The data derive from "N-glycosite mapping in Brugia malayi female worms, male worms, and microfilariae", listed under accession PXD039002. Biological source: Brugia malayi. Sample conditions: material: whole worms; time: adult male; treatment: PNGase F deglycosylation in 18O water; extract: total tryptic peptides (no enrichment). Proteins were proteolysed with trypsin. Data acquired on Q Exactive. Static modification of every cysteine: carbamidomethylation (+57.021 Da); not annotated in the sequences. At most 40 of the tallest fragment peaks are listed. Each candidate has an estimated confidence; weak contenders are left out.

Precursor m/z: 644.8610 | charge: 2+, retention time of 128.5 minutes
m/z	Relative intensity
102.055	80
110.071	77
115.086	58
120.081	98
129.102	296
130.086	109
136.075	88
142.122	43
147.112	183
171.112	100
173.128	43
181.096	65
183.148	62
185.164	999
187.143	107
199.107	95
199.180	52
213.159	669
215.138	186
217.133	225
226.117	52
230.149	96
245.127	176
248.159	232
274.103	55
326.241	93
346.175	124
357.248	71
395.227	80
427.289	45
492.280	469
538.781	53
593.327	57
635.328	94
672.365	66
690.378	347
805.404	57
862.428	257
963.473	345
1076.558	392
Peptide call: VIITGDPTPFTK [almost certain, 99%]
PTMs: none
Backbone bonds with an ion: 10 of 11
Order not shown by the fragments: V1-I2
Annotation:
| m/z | ion |
|---|---|
| 185.164 | a2 |
| 213.159 | b2 |
| 492.280 | y4 |
| 1076.558 | y10 |
| 690.378 | y6 |
| 963.473 | y9 |
| 129.102 | y1-H2O |
| 862.428 | y8 |
| 248.159 | y2 |
| 217.133 | internal PF-CO |
| 215.138 | internal IT |
| 147.112 | y1 |
| 245.127 | internal PF |
| 346.175 | internal TPF |
| 130.086 | y1-NH3 |
| 187.143 | internal IT-CO |
| 171.112 | internal PT-CO |
| 120.081 | immonium F |
| 230.149 | y2-H2O |
| 199.107 | internal PT |
| 326.241 | b3 |
| 395.227 | y3 |
| 672.365 | y6-H2O |
| 181.096 | internal PT-H2O |
| 593.327 | y5 |
| 805.404 | y7 |
| 274.103 | internal TGD |
| 538.781 | y10^2 |
| 427.289 | b4 |